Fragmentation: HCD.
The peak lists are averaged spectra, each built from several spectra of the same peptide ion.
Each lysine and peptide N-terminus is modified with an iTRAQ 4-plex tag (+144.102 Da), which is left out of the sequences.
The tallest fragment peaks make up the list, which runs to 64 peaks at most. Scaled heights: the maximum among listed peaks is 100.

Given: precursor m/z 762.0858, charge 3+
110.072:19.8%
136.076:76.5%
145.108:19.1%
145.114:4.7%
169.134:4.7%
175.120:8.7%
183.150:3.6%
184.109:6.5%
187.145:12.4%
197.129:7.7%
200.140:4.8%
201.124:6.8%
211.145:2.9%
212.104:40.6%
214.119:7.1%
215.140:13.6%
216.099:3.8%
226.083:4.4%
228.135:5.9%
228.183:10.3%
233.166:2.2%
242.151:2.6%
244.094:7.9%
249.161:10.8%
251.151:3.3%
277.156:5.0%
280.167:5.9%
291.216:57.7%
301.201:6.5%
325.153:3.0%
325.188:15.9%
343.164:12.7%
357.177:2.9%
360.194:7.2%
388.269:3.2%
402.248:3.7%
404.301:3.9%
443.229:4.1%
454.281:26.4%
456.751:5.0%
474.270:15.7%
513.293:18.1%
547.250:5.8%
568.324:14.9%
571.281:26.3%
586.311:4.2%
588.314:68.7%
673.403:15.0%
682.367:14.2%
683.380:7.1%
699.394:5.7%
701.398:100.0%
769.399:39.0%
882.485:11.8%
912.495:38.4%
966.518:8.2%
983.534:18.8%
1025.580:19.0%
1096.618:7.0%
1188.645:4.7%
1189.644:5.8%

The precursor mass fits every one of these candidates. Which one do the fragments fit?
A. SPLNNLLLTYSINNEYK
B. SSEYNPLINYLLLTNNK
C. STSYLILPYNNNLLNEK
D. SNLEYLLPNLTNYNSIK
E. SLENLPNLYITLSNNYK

SLENLPNLYITLSNNYK, listed as E. How many b and y ions match? 2 for A, 2 for B, 1 for C, 7 for D and 14 for E.

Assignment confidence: confident, 99%
Fragment assignments:
| m/z | ion |
|---|---|
| 136.076 | imm Y |
| 145.108 | tag ion |
| 183.150 | internal LP-CO |
| 184.109 | internal PN-CO |
| 187.145 | internal IT-CO |
| 197.129 | internal IT-H2O |
| 200.140 | internal NL-CO |
| 201.124 | internal LS |
| 211.145 | internal LP |
| 212.104 | internal PN |
| 215.140 | internal IT |
| 216.099 | internal EN-CO |
| 226.083 | internal EN-H2O |
| 228.135 | internal NL |
| 244.094 | internal EN |
| 249.161 | internal LY-CO |
| 277.156 | internal LY |
| 291.216 | y1 |
| 325.188 | internal NLP |
| 357.177 | internal LEN |
| 454.281 | y2 |
| 474.270 | b3 |
| 568.324 | y3 |
| 571.281 | b4-NH3 |
| 588.314 | b4 |
| 673.403 | a5 |
| 682.367 | y4 |
| 683.380 | y4 isotope |
| 701.398 | b5 |
| 769.399 | y5 |
| 882.485 | y6 |
| 912.495 | b7 |
| 983.534 | y7 |
| 1025.580 | b8 |
| 1096.618 | y8 |
| 1188.645 | b9 |
| 1189.644 | b9 isotope |